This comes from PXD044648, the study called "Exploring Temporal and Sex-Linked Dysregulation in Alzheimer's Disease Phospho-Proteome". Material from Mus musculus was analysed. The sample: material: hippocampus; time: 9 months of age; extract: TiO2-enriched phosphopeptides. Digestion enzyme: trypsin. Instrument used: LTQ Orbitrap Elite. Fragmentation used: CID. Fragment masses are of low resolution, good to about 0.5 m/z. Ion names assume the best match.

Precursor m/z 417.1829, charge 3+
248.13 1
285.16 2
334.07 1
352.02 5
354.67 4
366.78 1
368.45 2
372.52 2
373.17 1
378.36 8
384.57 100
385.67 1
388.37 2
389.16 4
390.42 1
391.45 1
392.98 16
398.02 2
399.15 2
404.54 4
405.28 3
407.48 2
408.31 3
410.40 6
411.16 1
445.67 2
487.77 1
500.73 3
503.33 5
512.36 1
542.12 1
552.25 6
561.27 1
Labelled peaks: 354.67 b5++, 552.25 b8++, 389.16 b6-H3PO4++, 503.33 b8-H3PO4++, 384.57 p-H3PO4+++
Assignment: RRS[+79.9663]LDS[+79.9663]LDK - 0.85 or RRS[+79.9663]LDS[+79.9663]IDK - 0.10
Mods: phosphorylation on S3 and phosphorylation on S6
Formula: C44H82N16O22P2
Calculated mass: 1248.5265 Da
Error: +0.3 ppm
Intensity explained: 60%
Bond coverage: 2 of 8
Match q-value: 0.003
Stretches of unproven order: R1-D5, S6-D8